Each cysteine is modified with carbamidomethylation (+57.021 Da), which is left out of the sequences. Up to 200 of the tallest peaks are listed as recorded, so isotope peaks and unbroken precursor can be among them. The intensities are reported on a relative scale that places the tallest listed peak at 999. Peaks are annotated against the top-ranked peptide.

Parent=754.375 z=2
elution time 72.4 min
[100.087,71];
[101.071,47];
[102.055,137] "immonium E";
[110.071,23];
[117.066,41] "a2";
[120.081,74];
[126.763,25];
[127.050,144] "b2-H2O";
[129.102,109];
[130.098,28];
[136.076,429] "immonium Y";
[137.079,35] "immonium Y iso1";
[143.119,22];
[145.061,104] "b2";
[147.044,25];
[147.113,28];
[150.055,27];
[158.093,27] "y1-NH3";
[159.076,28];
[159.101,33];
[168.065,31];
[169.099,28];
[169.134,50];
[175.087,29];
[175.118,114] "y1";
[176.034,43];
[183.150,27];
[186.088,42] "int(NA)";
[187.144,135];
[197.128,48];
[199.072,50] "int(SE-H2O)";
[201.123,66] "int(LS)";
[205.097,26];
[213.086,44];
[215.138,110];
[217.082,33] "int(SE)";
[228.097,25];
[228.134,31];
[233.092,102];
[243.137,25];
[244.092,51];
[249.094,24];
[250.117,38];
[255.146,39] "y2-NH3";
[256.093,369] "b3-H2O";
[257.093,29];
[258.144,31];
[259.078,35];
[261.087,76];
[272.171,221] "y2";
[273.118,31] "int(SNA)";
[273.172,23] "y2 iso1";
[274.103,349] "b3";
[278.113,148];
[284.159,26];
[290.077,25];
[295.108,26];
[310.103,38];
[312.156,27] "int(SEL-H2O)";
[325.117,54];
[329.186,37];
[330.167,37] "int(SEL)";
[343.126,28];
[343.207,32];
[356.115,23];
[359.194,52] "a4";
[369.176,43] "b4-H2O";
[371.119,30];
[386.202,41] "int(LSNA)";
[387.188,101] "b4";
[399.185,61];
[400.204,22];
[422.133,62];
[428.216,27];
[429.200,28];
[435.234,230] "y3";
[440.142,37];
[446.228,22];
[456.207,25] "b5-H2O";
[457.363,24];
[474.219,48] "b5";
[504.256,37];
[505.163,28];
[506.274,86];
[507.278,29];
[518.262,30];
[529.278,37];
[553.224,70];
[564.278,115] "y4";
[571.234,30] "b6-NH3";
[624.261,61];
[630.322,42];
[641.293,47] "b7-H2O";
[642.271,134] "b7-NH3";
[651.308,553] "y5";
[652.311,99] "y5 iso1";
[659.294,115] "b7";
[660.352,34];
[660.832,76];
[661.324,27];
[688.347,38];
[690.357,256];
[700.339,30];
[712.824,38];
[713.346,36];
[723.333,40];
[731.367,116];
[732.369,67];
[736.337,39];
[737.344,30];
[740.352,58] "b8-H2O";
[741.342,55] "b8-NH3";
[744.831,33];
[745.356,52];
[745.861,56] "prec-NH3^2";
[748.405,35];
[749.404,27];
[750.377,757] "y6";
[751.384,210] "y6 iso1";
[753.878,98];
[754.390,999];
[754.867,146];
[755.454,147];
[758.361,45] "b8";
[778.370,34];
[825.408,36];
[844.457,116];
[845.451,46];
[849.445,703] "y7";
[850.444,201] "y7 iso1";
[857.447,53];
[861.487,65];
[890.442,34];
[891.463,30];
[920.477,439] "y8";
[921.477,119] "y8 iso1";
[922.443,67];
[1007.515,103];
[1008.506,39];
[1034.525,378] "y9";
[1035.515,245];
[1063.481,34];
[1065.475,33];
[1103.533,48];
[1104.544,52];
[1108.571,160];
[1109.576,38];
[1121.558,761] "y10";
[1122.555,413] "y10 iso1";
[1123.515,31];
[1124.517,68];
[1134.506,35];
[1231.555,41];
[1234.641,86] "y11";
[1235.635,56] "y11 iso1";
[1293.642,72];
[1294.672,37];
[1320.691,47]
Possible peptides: {"GSELSNAVVSEYPR": "very high"}
Modifications: none
Elemental formula: C64H102N18O24
Bonds covered: 12 of 13
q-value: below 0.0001
Neutral mass: 1506.735 Da
Residues the ladder does not order: G1-S2

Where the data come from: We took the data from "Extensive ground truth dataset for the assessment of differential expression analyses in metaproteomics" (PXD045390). For digestion, trypsin was used. Mass spectrometer Orbitrap Exploris 480, fragmentation HCD.